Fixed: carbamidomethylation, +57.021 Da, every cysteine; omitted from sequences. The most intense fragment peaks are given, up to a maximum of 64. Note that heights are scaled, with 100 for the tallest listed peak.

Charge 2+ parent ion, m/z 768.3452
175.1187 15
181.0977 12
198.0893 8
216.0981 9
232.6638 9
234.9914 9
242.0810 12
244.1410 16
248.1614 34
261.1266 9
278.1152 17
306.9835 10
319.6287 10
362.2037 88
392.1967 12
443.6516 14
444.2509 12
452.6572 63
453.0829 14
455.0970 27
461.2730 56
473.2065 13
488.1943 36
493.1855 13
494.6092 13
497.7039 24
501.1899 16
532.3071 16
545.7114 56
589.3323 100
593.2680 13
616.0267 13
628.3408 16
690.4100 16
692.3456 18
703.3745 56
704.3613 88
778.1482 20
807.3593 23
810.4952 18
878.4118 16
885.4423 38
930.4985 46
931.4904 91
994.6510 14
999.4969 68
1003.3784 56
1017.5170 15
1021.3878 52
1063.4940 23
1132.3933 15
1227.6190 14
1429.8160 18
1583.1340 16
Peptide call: M(ox)PDLNAADVEAAM(ox)R - 90%
PTMs: oxidation on M1 and oxidation on M13
Elemental formula: C61H102N18O24S2
Calculated monoisotopic mass: 1534.6756 Da
Cleavages seen: 6 of 13
Precursor neutral mass: 1534.676 Da
Ions assigned: y1 at 175.1187, y5 at 593.2680, y6 at 692.3456, y7 at 807.3593, y8 at 878.4118, y10 at 1063.4940, b4 at 473.2065, y6-CH4SO at 628.3408, y9-CH4SO at 885.4423, b2-CH4SO at 181.0977

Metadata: Proteomics-type runs of Bacillus samples. Sample conditions: organism: Bacillus sp. The protease here was trypsin.